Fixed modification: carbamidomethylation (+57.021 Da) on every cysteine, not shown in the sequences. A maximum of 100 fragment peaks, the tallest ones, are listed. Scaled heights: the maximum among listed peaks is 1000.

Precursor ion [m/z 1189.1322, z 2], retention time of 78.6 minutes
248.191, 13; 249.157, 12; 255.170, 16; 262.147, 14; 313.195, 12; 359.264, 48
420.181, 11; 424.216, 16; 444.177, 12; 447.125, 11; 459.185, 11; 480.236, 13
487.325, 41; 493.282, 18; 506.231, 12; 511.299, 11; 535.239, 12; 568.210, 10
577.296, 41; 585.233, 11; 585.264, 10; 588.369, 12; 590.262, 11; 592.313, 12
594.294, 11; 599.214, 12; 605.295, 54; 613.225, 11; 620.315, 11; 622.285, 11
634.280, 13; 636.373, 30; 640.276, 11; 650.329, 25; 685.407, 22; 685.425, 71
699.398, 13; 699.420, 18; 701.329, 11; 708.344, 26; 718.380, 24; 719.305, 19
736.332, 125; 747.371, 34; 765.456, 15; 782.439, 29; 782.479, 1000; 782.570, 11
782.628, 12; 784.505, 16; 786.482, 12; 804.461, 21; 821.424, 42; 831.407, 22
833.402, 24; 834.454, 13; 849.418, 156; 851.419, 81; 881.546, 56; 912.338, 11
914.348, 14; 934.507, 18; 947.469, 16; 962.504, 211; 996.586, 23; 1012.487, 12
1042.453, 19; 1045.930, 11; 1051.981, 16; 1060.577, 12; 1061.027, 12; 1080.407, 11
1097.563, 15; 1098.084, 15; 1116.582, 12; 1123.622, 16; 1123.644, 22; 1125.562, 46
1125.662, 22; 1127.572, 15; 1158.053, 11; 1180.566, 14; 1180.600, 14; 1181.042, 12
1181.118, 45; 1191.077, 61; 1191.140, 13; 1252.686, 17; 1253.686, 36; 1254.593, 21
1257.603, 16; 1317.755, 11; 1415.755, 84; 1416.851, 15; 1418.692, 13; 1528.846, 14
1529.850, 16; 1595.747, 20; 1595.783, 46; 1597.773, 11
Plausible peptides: {"LGQE[Methyl]YMLIYEQNVPPTQLVK": "85%"}
Mass error: +4.2 ppm
Share of listed intensity explained: 65%
Bonds covered: 12 of 19
Neutral mass: 2376.250 Da
Fragment assignments: y_3 359.26, b_4-H2O 424.22, y_4 487.33, a_5 577.30, y_5 588.37, b_5 605.30, int PPTQLV 636.37, y_6 685.43, a_6 708.34, b_6-NH3 719.31, b_6 736.33, y_7-NH3 765.46, y_7 782.48, a_7 821.42, b_7-H2O 831.41, b_7 849.42, y_8 881.55, a_8 934.51, b_8 962.50, y_10 1123.64, b_9 1125.56, prec-NH3(2+) 1180.60, y_11 1252.69, b_10 1254.59, y_12 1415.76, y_13 1528.85, y_13 13C 1529.85, b_13 1595.78

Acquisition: The material is from Adineta vaga. Conditions of this sample: material: whole animal soluble protein extract. The digestion used trypsin. Instrument = timsTOF Pro.